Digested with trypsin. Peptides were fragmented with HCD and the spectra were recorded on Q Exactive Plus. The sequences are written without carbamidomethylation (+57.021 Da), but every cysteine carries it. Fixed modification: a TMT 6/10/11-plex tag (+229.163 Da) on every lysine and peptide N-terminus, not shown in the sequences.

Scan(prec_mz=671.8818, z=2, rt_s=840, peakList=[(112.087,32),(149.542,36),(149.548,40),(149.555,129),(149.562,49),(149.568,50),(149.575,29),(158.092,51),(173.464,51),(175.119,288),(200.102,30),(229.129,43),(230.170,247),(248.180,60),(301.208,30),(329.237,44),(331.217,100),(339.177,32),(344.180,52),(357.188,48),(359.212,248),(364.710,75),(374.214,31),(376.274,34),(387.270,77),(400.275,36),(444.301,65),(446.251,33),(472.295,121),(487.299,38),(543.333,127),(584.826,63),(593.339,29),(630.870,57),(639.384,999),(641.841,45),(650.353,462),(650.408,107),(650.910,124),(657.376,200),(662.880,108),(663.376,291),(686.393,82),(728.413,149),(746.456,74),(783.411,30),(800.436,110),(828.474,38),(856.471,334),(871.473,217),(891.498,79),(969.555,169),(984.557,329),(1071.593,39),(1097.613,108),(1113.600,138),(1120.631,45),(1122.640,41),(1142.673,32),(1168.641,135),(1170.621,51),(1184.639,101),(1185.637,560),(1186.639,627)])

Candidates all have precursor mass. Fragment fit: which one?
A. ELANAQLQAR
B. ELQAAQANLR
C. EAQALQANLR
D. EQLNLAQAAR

Which one? A, ELANAQLQAR.

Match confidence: 99%
Annotated peaks:
m/z 112.087: imm(R-NH3)
m/z 158.092: y1-NH3
m/z 175.119: y1
m/z 200.102: internal AQ
m/z 229.129: y2-NH3
m/z 230.170: cleaved tag
m/z 331.217: a1
m/z 357.188: y3-NH3
m/z 359.212: b1
m/z 374.214: y3
m/z 444.301: a2
m/z 472.295: b2
m/z 487.299: y4
m/z 543.333: b3
m/z 657.376: b4
m/z 662.880: precursor-H2O++
m/z 663.376: precursor-NH3++
m/z 686.393: y6
m/z 728.413: b5
m/z 783.411: y7-NH3
m/z 800.436: y7
m/z 828.474: a6
m/z 856.471: b6
m/z 871.473: y8
m/z 969.555: b7
m/z 984.557: y9
m/z 1097.613: b8
m/z 1168.641: b9